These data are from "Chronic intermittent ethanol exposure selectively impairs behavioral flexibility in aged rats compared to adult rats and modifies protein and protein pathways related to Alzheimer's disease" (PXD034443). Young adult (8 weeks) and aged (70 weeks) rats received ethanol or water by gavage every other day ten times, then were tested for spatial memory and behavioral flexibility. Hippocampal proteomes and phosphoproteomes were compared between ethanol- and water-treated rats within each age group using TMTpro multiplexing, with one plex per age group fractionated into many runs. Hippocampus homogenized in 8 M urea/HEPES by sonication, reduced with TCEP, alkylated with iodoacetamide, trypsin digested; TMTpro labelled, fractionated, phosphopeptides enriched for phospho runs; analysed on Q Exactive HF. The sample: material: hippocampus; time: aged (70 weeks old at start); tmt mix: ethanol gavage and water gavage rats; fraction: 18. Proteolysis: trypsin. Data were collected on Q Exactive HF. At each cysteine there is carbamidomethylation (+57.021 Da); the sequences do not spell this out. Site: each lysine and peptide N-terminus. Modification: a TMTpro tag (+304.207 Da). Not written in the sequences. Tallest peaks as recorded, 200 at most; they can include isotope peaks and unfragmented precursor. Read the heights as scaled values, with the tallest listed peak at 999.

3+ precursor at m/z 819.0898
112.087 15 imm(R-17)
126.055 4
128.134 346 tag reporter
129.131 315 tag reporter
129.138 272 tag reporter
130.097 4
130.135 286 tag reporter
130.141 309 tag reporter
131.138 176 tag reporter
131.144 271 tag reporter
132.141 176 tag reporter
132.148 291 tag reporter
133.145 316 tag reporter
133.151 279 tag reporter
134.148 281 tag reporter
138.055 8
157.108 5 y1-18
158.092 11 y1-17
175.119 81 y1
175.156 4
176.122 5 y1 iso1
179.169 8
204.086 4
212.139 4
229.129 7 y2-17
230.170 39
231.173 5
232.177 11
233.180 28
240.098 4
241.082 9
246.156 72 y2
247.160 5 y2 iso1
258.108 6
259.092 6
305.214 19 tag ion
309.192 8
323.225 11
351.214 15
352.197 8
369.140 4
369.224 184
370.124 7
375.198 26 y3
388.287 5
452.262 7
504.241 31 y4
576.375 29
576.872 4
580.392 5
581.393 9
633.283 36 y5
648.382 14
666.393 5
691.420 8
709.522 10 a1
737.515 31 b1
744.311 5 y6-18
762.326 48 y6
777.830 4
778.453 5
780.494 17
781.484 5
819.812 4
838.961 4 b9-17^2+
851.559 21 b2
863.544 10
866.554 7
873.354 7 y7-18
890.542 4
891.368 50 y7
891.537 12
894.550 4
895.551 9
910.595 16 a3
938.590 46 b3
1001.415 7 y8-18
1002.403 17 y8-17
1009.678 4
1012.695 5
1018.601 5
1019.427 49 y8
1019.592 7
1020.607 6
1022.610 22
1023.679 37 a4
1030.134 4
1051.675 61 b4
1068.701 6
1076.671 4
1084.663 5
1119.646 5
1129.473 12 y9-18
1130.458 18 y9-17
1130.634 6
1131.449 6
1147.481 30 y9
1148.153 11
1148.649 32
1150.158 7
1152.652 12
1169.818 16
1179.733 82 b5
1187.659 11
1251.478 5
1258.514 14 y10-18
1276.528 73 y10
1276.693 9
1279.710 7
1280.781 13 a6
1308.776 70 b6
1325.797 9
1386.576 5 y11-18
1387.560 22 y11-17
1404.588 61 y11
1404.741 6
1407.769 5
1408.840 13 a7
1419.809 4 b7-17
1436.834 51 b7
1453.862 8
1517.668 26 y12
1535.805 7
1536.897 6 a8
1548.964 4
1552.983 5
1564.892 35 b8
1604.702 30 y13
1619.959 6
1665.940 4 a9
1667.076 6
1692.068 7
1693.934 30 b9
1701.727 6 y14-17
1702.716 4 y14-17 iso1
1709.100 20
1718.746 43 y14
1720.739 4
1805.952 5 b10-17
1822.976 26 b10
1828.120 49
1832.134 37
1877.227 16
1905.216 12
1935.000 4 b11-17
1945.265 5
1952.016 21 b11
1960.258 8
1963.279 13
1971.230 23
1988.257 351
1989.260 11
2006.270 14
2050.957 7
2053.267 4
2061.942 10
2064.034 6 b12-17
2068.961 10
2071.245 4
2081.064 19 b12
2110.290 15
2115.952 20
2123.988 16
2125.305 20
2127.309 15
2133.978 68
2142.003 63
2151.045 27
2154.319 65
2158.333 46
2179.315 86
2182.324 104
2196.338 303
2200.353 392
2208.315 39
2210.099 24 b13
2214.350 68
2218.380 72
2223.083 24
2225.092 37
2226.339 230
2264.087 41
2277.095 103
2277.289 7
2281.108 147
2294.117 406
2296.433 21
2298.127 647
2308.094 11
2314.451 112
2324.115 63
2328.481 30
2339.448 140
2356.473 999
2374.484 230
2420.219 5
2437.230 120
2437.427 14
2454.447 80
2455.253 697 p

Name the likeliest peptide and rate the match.
KNSLQEQQEEEEEAR [99%]

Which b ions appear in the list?
b1, b2, b3, b4, b5, b6, b7, b8, b9, b10, b11, b12 and b13.